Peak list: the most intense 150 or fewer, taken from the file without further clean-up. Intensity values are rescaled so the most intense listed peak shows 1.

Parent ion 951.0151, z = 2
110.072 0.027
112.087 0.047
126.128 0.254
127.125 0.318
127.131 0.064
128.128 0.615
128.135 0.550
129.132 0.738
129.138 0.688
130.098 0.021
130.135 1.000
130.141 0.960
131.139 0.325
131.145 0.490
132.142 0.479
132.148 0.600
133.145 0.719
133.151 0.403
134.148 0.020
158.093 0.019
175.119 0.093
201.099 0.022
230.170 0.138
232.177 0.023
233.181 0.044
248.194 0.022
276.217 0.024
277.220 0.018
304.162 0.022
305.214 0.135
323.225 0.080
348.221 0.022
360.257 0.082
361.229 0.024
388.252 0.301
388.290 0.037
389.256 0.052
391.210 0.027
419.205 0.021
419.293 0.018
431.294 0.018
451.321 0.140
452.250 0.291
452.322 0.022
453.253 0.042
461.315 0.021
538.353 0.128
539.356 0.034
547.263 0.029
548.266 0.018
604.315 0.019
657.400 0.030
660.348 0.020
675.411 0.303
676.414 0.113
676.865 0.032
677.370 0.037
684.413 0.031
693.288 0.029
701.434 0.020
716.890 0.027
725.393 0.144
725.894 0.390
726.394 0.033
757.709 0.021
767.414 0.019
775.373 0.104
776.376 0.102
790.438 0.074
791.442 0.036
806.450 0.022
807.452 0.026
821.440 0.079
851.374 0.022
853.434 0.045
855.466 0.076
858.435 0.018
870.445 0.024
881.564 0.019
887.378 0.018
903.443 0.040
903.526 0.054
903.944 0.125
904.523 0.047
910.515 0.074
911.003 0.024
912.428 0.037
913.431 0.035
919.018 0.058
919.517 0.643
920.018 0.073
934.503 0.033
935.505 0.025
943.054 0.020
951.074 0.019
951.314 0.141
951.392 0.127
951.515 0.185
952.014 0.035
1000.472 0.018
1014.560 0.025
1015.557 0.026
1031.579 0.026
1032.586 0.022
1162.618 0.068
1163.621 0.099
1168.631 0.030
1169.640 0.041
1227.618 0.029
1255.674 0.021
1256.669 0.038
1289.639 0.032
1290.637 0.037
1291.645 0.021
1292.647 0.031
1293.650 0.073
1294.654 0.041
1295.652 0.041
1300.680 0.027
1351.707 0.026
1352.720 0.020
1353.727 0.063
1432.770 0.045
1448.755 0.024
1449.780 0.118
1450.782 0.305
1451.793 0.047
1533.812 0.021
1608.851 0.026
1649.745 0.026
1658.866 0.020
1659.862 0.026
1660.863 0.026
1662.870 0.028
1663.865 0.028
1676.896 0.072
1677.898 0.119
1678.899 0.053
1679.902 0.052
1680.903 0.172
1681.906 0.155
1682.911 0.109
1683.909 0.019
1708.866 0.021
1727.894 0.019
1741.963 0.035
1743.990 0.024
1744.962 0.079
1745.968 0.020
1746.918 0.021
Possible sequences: {"[TMTpro]-M[Oxidation]PPSHQLDHSK[TMTpro]": "99%"}
Modified residues: a TMTpro tag on the N-terminus, oxidation on M1 and a TMTpro tag on K11 | Formula: C70[13C]14H135N19[15N]4O24S | Mass error: +1.8 ppm | Backbone bonds with an ion: 10 of 10 | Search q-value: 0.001 | Taxon: Homo sapiens | Measured neutral mass: 1900.016 Da
Interpreted peaks: 451.321 y(1)+, 538.353 y(2)+, 675.411 y(3)+, 790.438 y(4)+, 903.526 y(5)+, 1031.579 y(6)+, 1168.631 y(7)+, 1255.674 y(8)+, 676.865 y(9)++, 1449.780 y(10)+, 725.393 y(10)++, 452.250 b(1)+, 870.445 b(5)+, 657.400 y(3)-H2O+, 1014.560 y(6)-NH3+, 806.450 b(5)-CH4SO+, 934.503 b(6)-CH4SO+, 1162.618 b(8)-CH4SO+, 919.018 p-CH4SO++, 419.205 internal PPSH, 547.263 internal PPSHQ, 660.348 internal PPSHQL, 110.072 imm H, 305.214 tag ion, 126.128 reporter ion, 127.125 reporter ion, 127.131 reporter ion, 128.128 reporter ion, 128.135 reporter ion, 129.132 reporter ion, 129.138 reporter ion, 130.135 reporter ion, 130.141 reporter ion, 131.139 reporter ion, 131.145 reporter ion, 132.142 reporter ion, 132.148 reporter ion, 133.145 reporter ion, 133.151 reporter ion, 134.148 reporter ion, 452.322 y(1)+ iso1, 453.253 b(1)+ iso1, 539.356 y(2)+ iso1, 548.266 internal PPSHQ iso1, 676.414 y(3)+ iso1, 677.370 y(9)++ iso1, 791.442 y(4)+ iso1, 904.523 y(5)+ iso1, 935.505 b(6)-CH4SO+ iso1, 1015.557 y(6)-NH3+ iso1, 1032.586 y(6)+ iso1, 1169.640 y(7)+ iso1

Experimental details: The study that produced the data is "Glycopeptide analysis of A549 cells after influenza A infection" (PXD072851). Conditions of this sample: organism: Homo sapiens; influenza A virus; strain: A549; material: cells; fraction: F13. The protease here was trypsin. Fragmentation mode: HCD.